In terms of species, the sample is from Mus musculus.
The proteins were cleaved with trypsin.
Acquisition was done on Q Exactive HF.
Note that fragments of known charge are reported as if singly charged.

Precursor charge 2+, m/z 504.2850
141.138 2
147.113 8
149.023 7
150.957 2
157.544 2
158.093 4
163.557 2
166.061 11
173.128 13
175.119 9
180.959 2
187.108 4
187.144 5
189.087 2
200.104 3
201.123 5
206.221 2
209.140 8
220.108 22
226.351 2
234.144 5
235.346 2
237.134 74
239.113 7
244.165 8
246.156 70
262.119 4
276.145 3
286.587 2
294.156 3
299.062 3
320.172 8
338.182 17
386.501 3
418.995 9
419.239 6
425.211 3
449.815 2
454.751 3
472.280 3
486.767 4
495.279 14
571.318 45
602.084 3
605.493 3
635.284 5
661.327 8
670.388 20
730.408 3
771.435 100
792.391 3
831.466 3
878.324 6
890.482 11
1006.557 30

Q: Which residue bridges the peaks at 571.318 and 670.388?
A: Observed difference: 99.070. Matching residue: valine (V). Residue mass: 99.068.

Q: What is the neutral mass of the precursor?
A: 1006.555 Da, from (m/z − 1.00728) × 2.

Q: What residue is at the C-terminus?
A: The residue is arginine (R).

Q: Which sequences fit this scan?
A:
* VHTVPLDAR (very high)

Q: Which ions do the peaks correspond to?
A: 158.093 is y1-NH3 | 173.128 is internal TV-CO | 175.119 is y1 | 201.123 is internal TV | 209.140 is a2 | 237.134 is b2 | 239.113 is internal HT | 246.156 is y2 | 320.172 is b3-H2O | 338.182 is b3 | 419.239 is b4-H2O | 454.751 is y8²⁺ | 495.279 is precursor-H2O²⁺ | 571.318 is y5 | 670.388 is y6 | 771.435 is y7 | 890.482 is y8-H2O

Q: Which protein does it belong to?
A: RISC-loading complex subunit TARBP2 (Tarbp2, P97473), residues 224 to 232.

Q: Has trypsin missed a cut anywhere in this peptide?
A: None.